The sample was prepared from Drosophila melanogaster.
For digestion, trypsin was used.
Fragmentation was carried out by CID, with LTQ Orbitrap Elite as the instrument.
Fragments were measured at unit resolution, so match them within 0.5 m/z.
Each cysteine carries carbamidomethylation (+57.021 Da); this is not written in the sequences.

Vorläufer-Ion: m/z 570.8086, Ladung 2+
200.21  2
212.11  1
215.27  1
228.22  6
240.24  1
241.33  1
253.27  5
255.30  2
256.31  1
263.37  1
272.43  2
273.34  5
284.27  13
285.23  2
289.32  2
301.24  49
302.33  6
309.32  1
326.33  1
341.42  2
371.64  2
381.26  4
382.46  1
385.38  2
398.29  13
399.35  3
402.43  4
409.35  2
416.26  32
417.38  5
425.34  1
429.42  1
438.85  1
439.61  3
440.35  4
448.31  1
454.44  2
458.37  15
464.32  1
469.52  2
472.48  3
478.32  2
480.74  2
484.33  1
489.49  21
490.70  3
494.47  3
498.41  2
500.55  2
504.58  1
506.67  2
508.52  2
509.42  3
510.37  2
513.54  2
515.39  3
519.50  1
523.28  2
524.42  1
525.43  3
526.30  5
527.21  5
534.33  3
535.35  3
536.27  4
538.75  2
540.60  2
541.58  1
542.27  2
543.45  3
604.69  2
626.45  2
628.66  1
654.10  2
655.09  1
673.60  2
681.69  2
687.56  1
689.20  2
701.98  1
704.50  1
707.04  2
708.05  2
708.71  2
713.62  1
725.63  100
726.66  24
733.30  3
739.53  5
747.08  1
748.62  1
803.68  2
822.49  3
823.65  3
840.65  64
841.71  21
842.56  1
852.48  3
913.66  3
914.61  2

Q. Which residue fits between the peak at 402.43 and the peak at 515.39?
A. Difference 112.96, in line with leucine or isoleucine (L/I) (residue mass 113.08).

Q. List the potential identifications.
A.
  YHDPILINR - 99%

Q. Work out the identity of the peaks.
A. 273.34 a2 | 284.27 b2-17 | 289.32 y2 | 301.24 b2 | 398.29 b3-18 | 399.35 b3-18 isotope | 402.43 y3 | 416.26 b3 | 417.38 b3 isotope | 489.49 y8^2+ | 515.39 y4 | 725.63 y6 | 726.66 y6 isotope | 739.53 b6 | 823.65 y7-17 | 840.65 y7 | 841.71 y7 isotope

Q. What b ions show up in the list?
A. b2, b3 and b6.

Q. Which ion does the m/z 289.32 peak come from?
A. mz=289.32; ion=y2; description=the last 2 residues (NR), charge 1+